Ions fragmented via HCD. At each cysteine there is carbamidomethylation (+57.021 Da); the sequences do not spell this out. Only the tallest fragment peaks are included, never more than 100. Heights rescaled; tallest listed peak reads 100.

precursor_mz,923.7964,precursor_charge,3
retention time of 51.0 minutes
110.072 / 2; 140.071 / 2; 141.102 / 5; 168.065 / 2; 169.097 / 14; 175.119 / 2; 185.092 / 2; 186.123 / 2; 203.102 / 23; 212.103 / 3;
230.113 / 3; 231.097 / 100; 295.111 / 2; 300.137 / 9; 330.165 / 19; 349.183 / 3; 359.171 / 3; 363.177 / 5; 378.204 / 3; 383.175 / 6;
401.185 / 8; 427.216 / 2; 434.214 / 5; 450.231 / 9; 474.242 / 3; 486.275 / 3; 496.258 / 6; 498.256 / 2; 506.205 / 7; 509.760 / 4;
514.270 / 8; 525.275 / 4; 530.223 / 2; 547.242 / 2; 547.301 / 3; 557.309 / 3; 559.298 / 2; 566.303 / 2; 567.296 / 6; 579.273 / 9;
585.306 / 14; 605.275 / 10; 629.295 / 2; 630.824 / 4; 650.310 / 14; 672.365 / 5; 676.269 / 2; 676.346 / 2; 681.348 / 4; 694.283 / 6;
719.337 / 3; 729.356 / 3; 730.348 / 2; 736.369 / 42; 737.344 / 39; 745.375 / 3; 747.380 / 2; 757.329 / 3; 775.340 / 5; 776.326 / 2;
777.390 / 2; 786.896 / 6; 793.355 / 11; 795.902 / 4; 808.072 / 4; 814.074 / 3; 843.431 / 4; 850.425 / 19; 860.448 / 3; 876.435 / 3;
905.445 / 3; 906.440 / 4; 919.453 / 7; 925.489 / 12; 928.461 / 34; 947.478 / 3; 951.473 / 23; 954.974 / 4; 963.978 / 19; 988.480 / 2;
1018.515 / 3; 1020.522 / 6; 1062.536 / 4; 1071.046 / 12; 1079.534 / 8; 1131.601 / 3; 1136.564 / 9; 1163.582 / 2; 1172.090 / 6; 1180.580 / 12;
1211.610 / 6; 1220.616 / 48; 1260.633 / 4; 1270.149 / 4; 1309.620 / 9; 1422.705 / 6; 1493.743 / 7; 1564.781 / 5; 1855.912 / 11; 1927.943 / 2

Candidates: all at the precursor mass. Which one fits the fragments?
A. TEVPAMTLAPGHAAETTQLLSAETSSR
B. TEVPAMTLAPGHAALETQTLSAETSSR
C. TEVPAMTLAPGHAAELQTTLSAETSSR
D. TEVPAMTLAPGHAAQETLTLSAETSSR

Choice B (TEVPAMTLAPGHAALETQTLSAETSSR).

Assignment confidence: high
What each peak is:
110.072 → immonium H
141.102 → PA-CO internal
169.097 → PA internal
175.119 → y1
203.102 → a2
212.103 → TQ-H2O internal
230.113 → TQ internal
231.097 → b2
300.137 → PAM internal
330.165 → b3
349.183 → y3
363.177 → APGH internal
401.185 → PAMT internal
427.216 → b4
434.214 → PGHAA internal
450.231 → y4
498.256 → b5
514.270 → PAMTL internal
547.301 → PGHAAL internal
579.273 → y5
585.306 → PAMTLA internal
629.295 → b6
650.310 → y6
719.337 → y7-H2O
730.348 → b7
737.344 → y7
747.380 → y14²⁺
814.074 → y24³⁺
843.431 → b8
850.425 → y8
919.453 → y18-H2O²⁺
928.461 → y18²⁺
951.473 → y9
954.974 → y19-H2O²⁺
963.978 → y19²⁺
1020.522 → y20²⁺
1062.536 → y21-NH3²⁺
1071.046 → y21²⁺
1079.534 → y10
1136.564 → y22²⁺
1172.090 → y23²⁺
1180.580 → y11
1211.610 → y24-H2O²⁺
1220.616 → y24²⁺
1270.149 → y25²⁺
1309.620 → y12
1422.705 → y13
1493.743 → y14
1564.781 → y15
1855.912 → y18